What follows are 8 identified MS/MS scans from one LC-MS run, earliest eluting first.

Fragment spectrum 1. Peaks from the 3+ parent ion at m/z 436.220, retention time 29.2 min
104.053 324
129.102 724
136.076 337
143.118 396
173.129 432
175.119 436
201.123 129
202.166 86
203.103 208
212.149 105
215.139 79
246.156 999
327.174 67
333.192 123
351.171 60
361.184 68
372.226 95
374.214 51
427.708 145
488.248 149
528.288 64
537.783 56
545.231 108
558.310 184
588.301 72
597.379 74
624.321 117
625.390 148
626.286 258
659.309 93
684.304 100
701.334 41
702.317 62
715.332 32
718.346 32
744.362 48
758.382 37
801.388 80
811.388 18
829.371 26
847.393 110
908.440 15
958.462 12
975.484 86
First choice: MTVKEQQEWK
Match confidence: high, 99%
What each peak is: y1-H2O (129.102); immonium M (104.053); y7 2+ (488.248); y2 (333.192); y6 (847.393); y7 (975.484); y9 2+ (588.301); y8 2+ (537.783); y5 (718.346); y7-NH3 (958.462)

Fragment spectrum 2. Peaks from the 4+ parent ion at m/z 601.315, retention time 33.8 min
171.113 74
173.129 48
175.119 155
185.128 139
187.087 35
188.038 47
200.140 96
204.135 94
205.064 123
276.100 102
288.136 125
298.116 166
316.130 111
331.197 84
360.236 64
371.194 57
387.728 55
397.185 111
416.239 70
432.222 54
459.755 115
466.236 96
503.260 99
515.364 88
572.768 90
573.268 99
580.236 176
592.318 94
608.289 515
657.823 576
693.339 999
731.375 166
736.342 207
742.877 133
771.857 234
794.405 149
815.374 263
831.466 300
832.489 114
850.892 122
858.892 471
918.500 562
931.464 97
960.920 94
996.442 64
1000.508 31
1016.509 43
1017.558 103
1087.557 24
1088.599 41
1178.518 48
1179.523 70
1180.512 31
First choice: ARADREETTGGAVAVSGSGDVLKR
Match confidence: fairly high, 90%
What each peak is: b14 2+ (693.339); b13 2+ (657.823); y9 (918.500); b12 2+ (608.289); y8 (831.466); y1 (175.119); b15 2+ (742.877); y9 2+ (459.755); b4-NH3 (397.185); y10 (1017.558); b11 2+ M+1 (573.268); y3-NH3 2+ (200.140); b11 2+ (572.768); y4 (515.364); internal AV (171.113); y8 2+ (416.239); y7 2+ (387.728); y11 (1088.599)

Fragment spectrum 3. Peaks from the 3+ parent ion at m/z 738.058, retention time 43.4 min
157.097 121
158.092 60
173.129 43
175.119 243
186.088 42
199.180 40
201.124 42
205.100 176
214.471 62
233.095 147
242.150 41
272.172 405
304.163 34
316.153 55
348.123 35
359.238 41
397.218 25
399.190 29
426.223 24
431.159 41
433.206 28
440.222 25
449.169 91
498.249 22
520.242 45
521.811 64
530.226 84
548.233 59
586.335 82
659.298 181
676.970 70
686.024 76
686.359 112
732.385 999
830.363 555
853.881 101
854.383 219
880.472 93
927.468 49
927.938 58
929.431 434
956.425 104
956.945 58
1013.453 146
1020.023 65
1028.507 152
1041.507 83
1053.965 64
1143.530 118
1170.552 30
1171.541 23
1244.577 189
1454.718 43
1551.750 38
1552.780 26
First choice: LQAQWEREERERLEIAR
Match confidence: fairly high, 90%
What each peak is: precursor-NH3 3+ (732.385); y1 (175.119); b8 (1041.507); y9 2+ (586.335); y8 2+ (521.811); y1-NH3 (158.092); b14 2+ (927.468); b2 (242.150); y3 (359.238); b9 (1170.552)

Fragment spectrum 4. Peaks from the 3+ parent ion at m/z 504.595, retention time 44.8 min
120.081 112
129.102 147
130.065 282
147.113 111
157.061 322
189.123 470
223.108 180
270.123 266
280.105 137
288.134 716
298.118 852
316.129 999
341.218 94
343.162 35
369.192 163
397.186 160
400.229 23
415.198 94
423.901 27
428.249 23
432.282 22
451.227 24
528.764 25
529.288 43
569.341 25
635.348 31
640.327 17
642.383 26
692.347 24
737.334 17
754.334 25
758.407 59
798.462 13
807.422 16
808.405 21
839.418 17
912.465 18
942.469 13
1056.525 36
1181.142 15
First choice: VDQLGSDDIHTALK
Match confidence: fairly high, 90%
What each peak is: y1-H2O (129.102); y1 (147.113); y10 (1056.525); b3 (343.162); y10 2+ (528.764); y5 (569.341); y4 (432.282)

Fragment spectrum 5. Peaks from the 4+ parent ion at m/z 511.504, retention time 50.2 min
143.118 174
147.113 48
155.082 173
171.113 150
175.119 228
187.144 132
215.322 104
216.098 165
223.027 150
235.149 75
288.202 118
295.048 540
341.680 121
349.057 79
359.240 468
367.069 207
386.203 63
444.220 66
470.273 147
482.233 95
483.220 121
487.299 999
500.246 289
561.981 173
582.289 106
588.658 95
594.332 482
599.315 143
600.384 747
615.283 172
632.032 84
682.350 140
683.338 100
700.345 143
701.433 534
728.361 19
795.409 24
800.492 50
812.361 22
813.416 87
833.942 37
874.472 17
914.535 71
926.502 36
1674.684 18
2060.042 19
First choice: RATDNGLEEMILSSNHQK
Match confidence: fairly high, 90%
What each peak is: b6 (615.283); y6 (700.345); y7 (813.416); b4 (444.220); y1 (147.113); y8 (926.502); y7-H2O (795.409); b7 (728.361)

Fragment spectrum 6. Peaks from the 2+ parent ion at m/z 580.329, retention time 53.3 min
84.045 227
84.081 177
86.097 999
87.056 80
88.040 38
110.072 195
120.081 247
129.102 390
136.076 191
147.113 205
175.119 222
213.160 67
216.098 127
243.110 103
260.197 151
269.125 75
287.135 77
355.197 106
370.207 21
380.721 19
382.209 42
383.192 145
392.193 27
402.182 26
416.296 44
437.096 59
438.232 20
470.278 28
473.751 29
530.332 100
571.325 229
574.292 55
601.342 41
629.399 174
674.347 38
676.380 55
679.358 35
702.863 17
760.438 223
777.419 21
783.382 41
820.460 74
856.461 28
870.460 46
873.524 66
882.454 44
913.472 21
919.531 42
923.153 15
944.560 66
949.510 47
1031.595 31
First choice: QSALMVNGVLK
Match confidence: high, 99%
What each peak is: immonium L/I (86.097); y1-H2O (129.102); precursor-H2O 2+ (571.325); immonium Q-NH3 (84.045); y7 (760.438); y1 (147.113); immonium K-NH3 (84.081); y6 (629.399); y2 (260.197); b4-NH3 (383.192); b2 (216.098); y5 (530.332); immonium N (87.056); b3 (287.135); b3-H2O (269.125); internal VL (213.160); y8 (873.524); y9 (944.560); b9-H2O (882.454); b4-H2O (382.209); b8-H2O (783.382); y10 (1031.595); internal MVNG (402.182); internal VNGV (370.207); y7 2+ (380.721)

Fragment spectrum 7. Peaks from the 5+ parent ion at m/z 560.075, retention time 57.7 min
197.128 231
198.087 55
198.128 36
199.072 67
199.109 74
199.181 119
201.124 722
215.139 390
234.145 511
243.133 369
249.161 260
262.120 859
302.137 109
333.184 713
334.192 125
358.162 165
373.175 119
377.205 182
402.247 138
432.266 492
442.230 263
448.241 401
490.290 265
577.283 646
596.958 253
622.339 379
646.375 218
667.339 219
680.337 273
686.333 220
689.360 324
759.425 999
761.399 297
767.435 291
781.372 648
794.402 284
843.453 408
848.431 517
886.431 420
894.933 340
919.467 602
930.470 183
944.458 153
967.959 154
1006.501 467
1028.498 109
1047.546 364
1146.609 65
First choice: DSVALDKERMDRDLGSVQGFEDVSK
Match confidence: fairly high, 90%
What each peak is: y7 (781.372); y5 (577.283); y2 (234.145); b16-NH3 2+ (886.431); y4 (448.241); b16 2+ (894.933); b16 3+ (596.958); b17 2+ (944.458); b4 (373.175); b3 (302.137); b19-NH3 2+ (1028.498)

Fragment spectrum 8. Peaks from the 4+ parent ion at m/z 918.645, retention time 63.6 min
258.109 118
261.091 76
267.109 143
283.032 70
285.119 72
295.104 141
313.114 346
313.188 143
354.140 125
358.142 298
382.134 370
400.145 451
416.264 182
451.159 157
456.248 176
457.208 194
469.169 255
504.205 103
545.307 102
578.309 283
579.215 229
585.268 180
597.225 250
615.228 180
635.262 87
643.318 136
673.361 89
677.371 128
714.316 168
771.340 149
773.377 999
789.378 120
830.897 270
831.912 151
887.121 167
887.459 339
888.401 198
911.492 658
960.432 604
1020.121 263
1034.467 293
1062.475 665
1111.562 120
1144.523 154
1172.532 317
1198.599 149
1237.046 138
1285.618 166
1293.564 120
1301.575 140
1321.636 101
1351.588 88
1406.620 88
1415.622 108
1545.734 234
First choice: [Gln->pyro-Glu]-QGSGSSQPMEVQEGYGFGSDDPYSSAEPHVSGMKR
Match confidence: fairly high, 90%
What each peak is: y14 2+ (773.377); y20 2+ (1062.475); y8 (911.492); y18 2+ (960.432); b5 (400.145); b5-H2O (382.134); b4 (313.114); y22 2+ (1172.532); internal PME (358.142); y5 (578.309); y15 2+ (830.897); b6-H2O (469.169); b7-H2O (597.225); y14 (1545.734); y16 2+ (888.401); internal PMEV (457.208); b7 (615.228); internal PMEVQ (585.268); y8 2+ (456.248); internal PMEVQE (714.316); y12 (1285.618); y11 (1198.599); b4-H2O (295.104); y23 2+ (1237.046); y12 2+ (643.318); y6 (677.371); y10 (1111.562); internal QE (258.109); y26-NH3 2+ (1406.620); internal PYSSAE (635.262); internal ME (261.091); a4 (285.119)

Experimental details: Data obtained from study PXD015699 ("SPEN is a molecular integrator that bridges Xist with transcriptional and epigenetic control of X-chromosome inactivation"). Sample source (organism): Mus musculus. Proteins were digested with trypsin. Fragmentation was carried out by HCD, with Q Exactive HF-X as the instrument.